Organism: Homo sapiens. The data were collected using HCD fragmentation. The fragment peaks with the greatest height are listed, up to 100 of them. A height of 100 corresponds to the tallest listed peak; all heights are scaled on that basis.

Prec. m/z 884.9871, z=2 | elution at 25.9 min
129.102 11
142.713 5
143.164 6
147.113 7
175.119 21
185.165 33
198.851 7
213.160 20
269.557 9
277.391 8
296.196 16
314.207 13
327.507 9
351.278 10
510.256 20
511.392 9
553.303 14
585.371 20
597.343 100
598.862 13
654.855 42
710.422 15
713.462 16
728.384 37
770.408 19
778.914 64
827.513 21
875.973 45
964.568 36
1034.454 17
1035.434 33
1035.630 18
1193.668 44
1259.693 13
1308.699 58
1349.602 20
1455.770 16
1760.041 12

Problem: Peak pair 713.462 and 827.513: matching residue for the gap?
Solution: The residue matching the gap of 114.051 is asparagine (N), residue mass 114.043.

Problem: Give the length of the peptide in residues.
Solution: The peptide has 16 residues.

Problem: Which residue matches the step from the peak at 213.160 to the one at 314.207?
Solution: A residue mass of 101.048, that of threonine (T), matches the observed gap of 101.047.

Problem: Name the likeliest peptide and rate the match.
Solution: LVTFN(deam)SAAHNKPSLIR
Posterior probability: 0.99

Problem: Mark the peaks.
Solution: {"y1": 175.119, "y5": 585.371, "y6": 713.462, "y7": 827.513, "y8": 964.568, "y11": 1193.668, "y11++": 597.343, "y12": 1308.699, "y12++": 654.855, "y13": 1455.770, "y13++": 728.384, "y14++": 778.914, "b2": 213.160, "b3": 314.207, "y14-NH3++": 770.408, "b3-H2O": 296.196, "a2": 185.165, "p-H2O++": 875.973}

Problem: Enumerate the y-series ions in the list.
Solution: y1, y5, y6, y7, y8, y11, y12, y13 and y14.